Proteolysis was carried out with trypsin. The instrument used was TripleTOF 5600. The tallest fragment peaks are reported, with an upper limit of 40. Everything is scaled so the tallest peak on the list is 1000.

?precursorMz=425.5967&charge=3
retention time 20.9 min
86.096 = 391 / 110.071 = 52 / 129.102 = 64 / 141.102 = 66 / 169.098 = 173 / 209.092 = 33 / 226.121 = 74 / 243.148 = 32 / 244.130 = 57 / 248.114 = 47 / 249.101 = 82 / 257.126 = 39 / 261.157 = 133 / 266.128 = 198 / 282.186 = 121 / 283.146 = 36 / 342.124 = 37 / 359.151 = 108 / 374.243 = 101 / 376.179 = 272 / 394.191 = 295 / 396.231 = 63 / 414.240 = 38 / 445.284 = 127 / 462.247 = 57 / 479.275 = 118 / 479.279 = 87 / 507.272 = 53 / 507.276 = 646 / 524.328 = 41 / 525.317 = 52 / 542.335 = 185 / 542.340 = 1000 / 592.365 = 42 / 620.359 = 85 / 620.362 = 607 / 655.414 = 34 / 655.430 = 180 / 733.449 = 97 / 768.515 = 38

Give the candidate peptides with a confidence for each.
1. HQQIIIPALNK (0.99)

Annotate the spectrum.
imm L/I at 86.10, imm H at 110.07, y1-H2O at 129.10, y2-H2O at 243.15, y2-NH3 at 244.13, b2-H2O at 248.11, b2-NH3 at 249.10, y2 at 261.16, b2 at 266.13, internal IPA at 282.19, y3 at 374.24, b3-H2O at 376.18, b3 at 394.19, internal PALN at 396.23, y4 at 445.28, a4 at 479.28, b4 at 507.27, y5-NH3 at 525.32, y5 at 542.34, a5 at 592.37, b5 at 620.36, y6 at 655.41, b6 at 733.45, y7 at 768.52

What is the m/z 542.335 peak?
At m/z 542.335: y5, corresponding to the last 5 residues (PALNK), charge 1+.